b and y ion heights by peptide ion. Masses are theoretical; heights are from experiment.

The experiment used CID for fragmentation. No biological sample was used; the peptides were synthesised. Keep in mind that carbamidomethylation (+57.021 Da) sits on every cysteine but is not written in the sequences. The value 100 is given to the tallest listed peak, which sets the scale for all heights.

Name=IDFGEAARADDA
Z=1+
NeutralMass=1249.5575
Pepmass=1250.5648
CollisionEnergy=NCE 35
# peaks
689.321(6.0) y7 / 818.364(13.0) y8 / 860.426(3.0) b8 / 931.463(1.0) b9 / 1022.454(100.0) y10 /
1046.490(31.0) b10 / 1161.517(74.0) b11

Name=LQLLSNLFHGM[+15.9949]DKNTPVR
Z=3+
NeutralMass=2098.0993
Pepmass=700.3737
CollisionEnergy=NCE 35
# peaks
242.150(11.0) b2 / 355.234(8.0) b3 / 468.318(2.0) b4 / 517.258(4.0) y9^2 / 585.788(2.0) y10^2 /
586.331(3.0) y5 / 635.834(1.0) b11^2 / 659.322(5.0) y11^2 / 669.393(1.0) b6 / 714.426(2.0) y6 /
715.864(2.0) y12^2 / 772.886(5.0) y13^2 / 782.477(1.0) b7 / 816.402(35.0) y14^2 / 864.941(2.0) b15^2 /
872.944(41.0) y15^2 / 929.545(100.0) b8 / 963.001(2.0) b17^2 / 993.515(2.0) y17^2 / 1066.604(1.0) b9

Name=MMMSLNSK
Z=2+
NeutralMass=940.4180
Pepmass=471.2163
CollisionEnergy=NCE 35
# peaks
234.145(2.0) y2 / 263.088(30.0) b2 / 340.176(1.0) y6^2 / 348.188(2.0) y3 / 394.129(6.0) b3 /
405.696(2.0) y7^2 / 461.272(11.0) y4 / 548.304(22.0) y5 / 679.344(100.0) y6 / 810.385(18.0) y7